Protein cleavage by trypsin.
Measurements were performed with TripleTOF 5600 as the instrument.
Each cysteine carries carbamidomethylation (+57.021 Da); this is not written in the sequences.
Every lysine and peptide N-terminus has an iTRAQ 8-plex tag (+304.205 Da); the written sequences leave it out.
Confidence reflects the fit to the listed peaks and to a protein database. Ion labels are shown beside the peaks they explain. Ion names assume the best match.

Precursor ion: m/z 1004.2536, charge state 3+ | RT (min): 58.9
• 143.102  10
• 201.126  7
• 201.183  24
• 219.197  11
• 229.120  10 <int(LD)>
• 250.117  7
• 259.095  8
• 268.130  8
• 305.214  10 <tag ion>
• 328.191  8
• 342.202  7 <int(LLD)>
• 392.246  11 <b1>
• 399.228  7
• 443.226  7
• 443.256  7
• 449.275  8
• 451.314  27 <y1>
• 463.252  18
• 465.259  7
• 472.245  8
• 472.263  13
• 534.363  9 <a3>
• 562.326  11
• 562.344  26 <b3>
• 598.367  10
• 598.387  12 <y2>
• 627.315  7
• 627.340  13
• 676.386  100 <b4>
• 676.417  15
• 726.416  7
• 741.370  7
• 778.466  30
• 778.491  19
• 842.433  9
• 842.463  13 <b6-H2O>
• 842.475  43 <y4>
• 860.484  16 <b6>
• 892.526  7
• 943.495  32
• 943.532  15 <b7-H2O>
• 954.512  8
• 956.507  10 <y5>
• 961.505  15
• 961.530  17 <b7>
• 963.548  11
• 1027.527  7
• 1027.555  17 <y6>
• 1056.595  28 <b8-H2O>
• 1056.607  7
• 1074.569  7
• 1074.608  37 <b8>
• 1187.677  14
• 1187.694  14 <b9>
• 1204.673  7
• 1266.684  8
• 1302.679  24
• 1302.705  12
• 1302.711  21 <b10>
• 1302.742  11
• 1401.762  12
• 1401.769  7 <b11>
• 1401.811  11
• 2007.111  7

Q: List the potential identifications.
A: SGLNPSTLLDVLDLGAIANPM[+15.9949]FK (prob. 99%)